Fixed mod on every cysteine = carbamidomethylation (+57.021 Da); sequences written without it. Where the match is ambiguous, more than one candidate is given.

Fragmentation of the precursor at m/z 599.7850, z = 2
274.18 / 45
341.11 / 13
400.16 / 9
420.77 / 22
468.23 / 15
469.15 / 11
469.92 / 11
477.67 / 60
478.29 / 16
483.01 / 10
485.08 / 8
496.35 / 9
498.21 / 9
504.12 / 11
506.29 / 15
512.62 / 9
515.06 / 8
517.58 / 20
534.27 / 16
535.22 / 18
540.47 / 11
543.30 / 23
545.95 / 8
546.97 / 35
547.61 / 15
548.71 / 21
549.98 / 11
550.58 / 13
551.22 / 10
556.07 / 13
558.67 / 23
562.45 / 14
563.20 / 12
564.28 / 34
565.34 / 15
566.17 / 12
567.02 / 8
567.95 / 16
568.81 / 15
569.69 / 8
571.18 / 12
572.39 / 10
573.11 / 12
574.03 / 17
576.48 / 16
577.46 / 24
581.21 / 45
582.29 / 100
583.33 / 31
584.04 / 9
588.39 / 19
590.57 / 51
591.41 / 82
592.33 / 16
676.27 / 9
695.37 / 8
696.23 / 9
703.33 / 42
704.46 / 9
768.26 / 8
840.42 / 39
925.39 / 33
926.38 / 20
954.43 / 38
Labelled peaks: 274.18: y2 +VR, 588.39: y5 +NAE, 703.33: y6 +D, 840.42: y7 +H, 420.77: y7++, 954.43: y8 +N, 477.67: y8++, 543.30: y9++ +M, 496.35: b4, 925.39: b8, 341.11: b3-H2O, 468.23: a4, 768.26: a7, 590.57: precursor-H2O++, 704.46: y6 isotope, 926.38: b8 isotope
Leading candidate: LMNHDNAEVR
Match confidence: 99%
Close rivals: n/a
Mods: none | Chemical formula: C48H79N17O17S | Error: -0.5 ppm | Share of listed intensity explained: 34% | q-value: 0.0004 | Stretches of unproven order: N6-E8, V9-R10

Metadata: Proteins were proteolysed with trypsin. The experiment used CID for fragmentation. Fragment tolerance: 0.5 m/z.